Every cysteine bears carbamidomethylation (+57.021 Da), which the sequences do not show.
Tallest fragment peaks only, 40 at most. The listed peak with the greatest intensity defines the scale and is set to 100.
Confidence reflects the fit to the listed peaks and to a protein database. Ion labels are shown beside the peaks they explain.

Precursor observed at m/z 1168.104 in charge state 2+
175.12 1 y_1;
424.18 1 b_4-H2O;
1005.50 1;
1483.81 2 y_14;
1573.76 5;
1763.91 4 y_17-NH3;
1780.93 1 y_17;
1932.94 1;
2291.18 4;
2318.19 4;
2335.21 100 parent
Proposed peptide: [+42.0106]-TNPSIPAENSVGRPTPITNATR
Match confidence: low, 60%

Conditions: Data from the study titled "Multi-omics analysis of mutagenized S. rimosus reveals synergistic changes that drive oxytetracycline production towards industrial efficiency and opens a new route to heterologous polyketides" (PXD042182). The sample was prepared from Streptomyces rimosus subsp. rimosus. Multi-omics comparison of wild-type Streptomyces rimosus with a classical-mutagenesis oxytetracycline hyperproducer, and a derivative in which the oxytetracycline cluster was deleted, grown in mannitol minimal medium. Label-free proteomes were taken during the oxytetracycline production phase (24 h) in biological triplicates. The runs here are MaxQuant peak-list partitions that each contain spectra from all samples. Enzyme used for proteolysis: trypsin. Acquisition was done on Q Exactive HF. These are deconvoluted peaks, so an ion of higher charge, the precursor included, can appear at its 1+ m/z.